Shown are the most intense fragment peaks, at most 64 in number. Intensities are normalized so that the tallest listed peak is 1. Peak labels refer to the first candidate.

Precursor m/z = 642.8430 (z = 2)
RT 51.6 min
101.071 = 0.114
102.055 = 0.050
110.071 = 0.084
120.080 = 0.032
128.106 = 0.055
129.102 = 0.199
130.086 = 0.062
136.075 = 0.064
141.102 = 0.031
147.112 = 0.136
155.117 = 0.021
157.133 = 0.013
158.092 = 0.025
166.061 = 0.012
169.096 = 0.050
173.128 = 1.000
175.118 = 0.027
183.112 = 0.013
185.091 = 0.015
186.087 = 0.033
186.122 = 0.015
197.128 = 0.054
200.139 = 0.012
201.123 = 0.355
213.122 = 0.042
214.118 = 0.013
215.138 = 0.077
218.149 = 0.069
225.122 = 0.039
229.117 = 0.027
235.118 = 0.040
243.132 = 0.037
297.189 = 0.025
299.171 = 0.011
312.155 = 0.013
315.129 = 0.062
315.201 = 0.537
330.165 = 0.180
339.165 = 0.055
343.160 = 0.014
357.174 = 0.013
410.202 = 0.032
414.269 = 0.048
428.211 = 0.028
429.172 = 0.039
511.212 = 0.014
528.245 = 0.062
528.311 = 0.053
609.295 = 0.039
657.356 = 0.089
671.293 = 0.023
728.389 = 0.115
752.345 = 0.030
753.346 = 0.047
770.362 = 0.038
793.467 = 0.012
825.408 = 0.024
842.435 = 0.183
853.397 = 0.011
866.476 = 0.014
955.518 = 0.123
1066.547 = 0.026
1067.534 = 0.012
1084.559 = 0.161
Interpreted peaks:
* 102.055 = immonium E
* 129.102 = y(1)-H2O
* 130.086 = y(1)-NH3
* 141.102 = PA-CO internal
* 147.112 = y(1)
* 158.092 = NA-CO internal
* 169.096 = PA internal
* 173.128 = a(2)
* 183.112 = b(2)-H2O
* 186.087 = NA internal
* 186.122 = NV-CO internal
* 197.128 = VP internal
* 200.139 = y(2)-H2O
* 201.123 = b(2)
* 214.118 = NV internal
* 215.138 = EL-CO internal
* 218.149 = y(2)
* 225.122 = EL-H2O internal
* 229.117 = VE internal
* 243.132 = EL internal
* 297.189 = y(3)-H2O
* 299.171 = LNA internal
* 312.155 = b(3)-H2O
* 315.129 = NAE internal
* 315.201 = y(3)
* 330.165 = b(3)
* 339.165 = ELN-H2O internal
* 343.160 = ENV internal
* 357.174 = ELN internal
* 414.269 = y(4)
* 428.211 = ELNA internal
* 429.172 = NAEN internal
* 528.311 = y(5)
* 657.356 = y(6)
* 728.389 = y(7)
* 825.408 = y(8)-NH3
* 842.435 = y(8)
* 853.397 = b(8)-H2O
* 955.518 = y(9)
* 1066.547 = y(10)-H2O
* 1067.534 = b(10)
* 1084.559 = y(10)
Putative peptide: TVELNAENVPAK (0.99)
Molecular formula: C55H93N15O20; Calculated mass: 1283.6721 Da; Mass error: -0.5 ppm; Bond coverage: 10 of 11; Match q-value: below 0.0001; Protein match: protein-glutamine gamma-glutamyltransferase (MEDL_66631, A0A8S3VN96); Protein positions: 640-651; Species: Mytilus edulis; Neutral mass: 1283.671 Da

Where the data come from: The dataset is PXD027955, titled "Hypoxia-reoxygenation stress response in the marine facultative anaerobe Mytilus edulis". In terms of species, the sample is from Mytilus edulis. Sample conditions: material: digestive gland mitochondria; extract: phosphoprotein enrichment; treatment: normoxic control. The sample was digested using trypsin. Mass spectrometer used: Q Exactive.